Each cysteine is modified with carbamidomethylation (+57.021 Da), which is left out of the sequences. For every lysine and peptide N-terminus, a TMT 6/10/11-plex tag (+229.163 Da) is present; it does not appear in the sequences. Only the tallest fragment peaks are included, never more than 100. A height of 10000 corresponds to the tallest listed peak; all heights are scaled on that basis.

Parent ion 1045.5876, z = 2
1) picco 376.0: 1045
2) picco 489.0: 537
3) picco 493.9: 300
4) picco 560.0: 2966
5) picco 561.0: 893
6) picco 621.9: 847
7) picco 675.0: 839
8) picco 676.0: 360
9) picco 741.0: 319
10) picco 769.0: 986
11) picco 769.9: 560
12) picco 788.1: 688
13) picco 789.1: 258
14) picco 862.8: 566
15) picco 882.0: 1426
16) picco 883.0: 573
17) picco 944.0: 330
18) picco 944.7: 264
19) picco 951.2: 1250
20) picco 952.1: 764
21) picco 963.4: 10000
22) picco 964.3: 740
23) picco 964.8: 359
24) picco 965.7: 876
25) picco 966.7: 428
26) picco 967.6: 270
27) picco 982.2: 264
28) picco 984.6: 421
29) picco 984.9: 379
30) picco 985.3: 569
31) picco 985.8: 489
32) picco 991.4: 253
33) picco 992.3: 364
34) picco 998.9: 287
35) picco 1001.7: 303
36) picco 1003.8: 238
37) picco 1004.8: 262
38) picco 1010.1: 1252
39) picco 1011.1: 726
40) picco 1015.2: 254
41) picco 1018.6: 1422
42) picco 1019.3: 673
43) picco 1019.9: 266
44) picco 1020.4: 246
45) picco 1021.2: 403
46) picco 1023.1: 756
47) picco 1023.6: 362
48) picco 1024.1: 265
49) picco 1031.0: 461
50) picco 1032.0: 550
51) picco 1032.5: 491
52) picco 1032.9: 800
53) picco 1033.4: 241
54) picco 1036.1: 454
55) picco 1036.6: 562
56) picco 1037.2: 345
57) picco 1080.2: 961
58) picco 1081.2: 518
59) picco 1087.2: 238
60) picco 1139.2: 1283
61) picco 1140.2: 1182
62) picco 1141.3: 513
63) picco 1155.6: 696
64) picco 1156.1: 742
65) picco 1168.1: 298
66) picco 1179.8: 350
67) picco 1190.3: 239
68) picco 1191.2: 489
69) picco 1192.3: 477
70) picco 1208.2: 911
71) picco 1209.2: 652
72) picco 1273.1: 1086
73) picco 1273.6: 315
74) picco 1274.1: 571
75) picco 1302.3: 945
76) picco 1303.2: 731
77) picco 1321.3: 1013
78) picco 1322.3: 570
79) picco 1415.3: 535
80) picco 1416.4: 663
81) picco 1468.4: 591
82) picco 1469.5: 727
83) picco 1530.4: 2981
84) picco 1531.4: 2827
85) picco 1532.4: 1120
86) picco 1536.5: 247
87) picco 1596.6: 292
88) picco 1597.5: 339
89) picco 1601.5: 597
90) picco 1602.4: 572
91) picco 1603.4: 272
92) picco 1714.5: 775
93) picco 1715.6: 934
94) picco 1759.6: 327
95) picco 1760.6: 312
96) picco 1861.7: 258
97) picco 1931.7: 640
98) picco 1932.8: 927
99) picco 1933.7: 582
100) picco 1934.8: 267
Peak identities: 376.0 -> y1+ | 489.0 -> y2+ | 560.0 -> y3+ | 675.0 -> y4+ | 788.1 -> y5+ | 951.2 -> y6+ | 1080.2 -> y7+ | 1208.2 -> y8+ | 1321.3 -> y9+ | 1468.4 -> y10+ | 1596.6 -> y11+ | 1759.6 -> y12+ | 493.9 -> b2+ | 621.9 -> b3+ | 769.0 -> b4+ | 882.0 -> b5+ | 1010.1 -> b6+ | 1139.2 -> b7+ | 1302.3 -> b8+ | 1415.3 -> b9+ | 1530.4 -> b10+ | 1601.5 -> b11+ | 1714.5 -> b12+ | 1190.3 -> y8-H2O+ | 1191.2 -> y8-NH3+ | 741.0 -> a4+ | 982.2 -> a6+ | 561.0 -> y3+ iso1 | 676.0 -> y4+ iso1 | 769.9 -> b4+ iso1 | 789.1 -> y5+ iso1 | 883.0 -> b5+ iso1 | 952.1 -> y6+ iso1 | 1011.1 -> b6+ iso1 | 1081.2 -> y7+ iso1 | 1209.2 -> y8+ iso1 | 1303.2 -> b8+ iso1 | 1322.3 -> y9+ iso1 | 1531.4 -> b10+ iso1 | 1597.5 -> y11+ iso1 | 1602.4 -> b11+ iso1 | 1715.6 -> b12+ iso1 | 1760.6 -> y12+ iso1
Peptide: TYQFLQEYLDAIK (0.99)
Modified residues: only the fixed ones; Monoisotopic mass: 2089.1501 Da; Mass error: +5.0 ppm; Intensity explained: 49%; Bonds covered: 12 of 12; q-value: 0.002; From protein: Serpin B4 (SERPINB4, P48594); Protein positions: 112-124; Organism: Homo sapiens; Order taken from the database: none

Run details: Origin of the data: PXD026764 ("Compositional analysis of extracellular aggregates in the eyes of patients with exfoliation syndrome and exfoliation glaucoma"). Organism: Homo sapiens. Recorded for this sample: material: lens capsule; fraction: 35% acetonitrile elution step. The proteins had been digested by trypsin. Data were collected with CID fragmentation on Orbitrap Fusion. The fragment scans are low resolution (about ±0.5 m/z).